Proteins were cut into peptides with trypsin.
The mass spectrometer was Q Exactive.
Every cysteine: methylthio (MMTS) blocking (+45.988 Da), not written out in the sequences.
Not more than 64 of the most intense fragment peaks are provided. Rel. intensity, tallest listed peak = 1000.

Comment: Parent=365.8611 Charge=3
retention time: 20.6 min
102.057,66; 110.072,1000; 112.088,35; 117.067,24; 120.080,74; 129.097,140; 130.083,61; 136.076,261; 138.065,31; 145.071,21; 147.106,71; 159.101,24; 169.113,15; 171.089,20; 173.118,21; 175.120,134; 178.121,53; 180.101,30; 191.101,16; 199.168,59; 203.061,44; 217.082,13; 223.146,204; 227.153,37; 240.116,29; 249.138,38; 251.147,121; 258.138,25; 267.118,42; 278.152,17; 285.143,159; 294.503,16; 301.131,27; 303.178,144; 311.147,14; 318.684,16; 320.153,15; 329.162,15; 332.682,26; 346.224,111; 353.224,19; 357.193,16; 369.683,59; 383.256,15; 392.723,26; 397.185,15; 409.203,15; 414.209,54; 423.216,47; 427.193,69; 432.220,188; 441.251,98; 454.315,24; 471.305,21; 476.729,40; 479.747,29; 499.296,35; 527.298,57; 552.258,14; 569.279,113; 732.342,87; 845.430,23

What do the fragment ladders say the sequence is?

Taking the precursor at m/z 365.8611 with its charge of 3+, we get a neutral mass of 1094.561 Da.

y series, reading in from the C-terminus, initial value water plus a proton (19.018):
y1 175.120: +156.102 = R
y2 303.178: +128.058 = Q
y3 432.220: +129.042 = E
y4 569.279: +137.059 = H
y5 732.342: +163.063 = Y
y6 845.430: +113.088 = L/I
Going from the last y ion to the whole peptide (MH+): 250.14 = a gap, perhaps H + L/I

Result: (250.14 Da)LYHEQR, incomplete where a mass is shown. Read L as L or I.

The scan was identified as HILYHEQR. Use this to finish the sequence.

250.14 Da is HI, whose residues add up to 250.143.
The whole peptide comes to 1094.562 Da, against 1094.561 measured.

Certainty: 0.99
Interpreted peaks: imm. H = 110.072 | imm. R-NH3 = 112.088 | imm. Y = 136.076 | y1 = 175.120 | y4²⁺ = 285.143 | YH internal = 301.131 | y2 = 303.178 | b5²⁺ = 332.682 | b3-H2O = 346.224 | y3-H2O = 414.209 | y6²⁺ = 423.216 | y3 = 432.220 | b4 = 527.298 | y4-NH3 = 552.258 | y4 = 569.279 | y5 = 732.342 | y6 = 845.430